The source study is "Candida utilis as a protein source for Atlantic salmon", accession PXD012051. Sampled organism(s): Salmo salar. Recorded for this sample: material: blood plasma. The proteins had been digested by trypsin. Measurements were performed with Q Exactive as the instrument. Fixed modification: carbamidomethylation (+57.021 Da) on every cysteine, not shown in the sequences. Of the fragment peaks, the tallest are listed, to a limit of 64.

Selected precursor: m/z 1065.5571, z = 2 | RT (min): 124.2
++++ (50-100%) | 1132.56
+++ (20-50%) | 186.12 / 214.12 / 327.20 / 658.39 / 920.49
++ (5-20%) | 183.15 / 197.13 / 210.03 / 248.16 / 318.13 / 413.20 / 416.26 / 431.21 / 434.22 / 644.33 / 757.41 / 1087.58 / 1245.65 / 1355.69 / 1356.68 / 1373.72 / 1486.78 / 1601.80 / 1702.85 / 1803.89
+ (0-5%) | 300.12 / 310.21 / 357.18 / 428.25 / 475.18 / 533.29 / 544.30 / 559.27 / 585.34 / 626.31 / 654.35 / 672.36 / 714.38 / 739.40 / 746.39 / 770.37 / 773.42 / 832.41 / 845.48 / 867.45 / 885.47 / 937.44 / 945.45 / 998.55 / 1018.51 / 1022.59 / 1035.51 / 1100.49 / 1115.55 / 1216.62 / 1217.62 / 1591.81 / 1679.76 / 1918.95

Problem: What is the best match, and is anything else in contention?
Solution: NVITTDIQIPDFDLEAGIR
Posterior probability: 0.99

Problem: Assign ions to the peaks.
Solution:
1132.56,y10
214.12,b2
658.39,y6
186.12,a2
920.49,y8
327.20,b3
1245.65,y11
416.26,y4
1356.68,y12-NH3
431.21,int ITTD
1486.78,y13
1373.72,y12
644.33,b6
1803.89,y16
318.13,int TTD
757.41,b7
1355.69,y12-H2O
1702.85,y15
1601.80,y14
428.25,b4
357.18,int DIQ
626.31,b6-H2O
885.47,b8
475.18,int PDFD
300.12,int TTD-H2O
1035.51,y9
773.42,y7
998.55,b9
739.40,b7-H2O
867.45,b8-H2O

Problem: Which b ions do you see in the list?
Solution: b2, b3, b4, b6, b7, b8 and b9.

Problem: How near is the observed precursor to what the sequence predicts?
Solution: Using the theoretical m/z of 1065.5575, one obtains an error of -0.4 ppm.

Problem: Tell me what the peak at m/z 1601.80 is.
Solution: mz=1601.80; ion=y14; description=the last 14 residues (DIQIPDFDLEAGIR), charge 1+

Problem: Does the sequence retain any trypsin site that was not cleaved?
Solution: None present.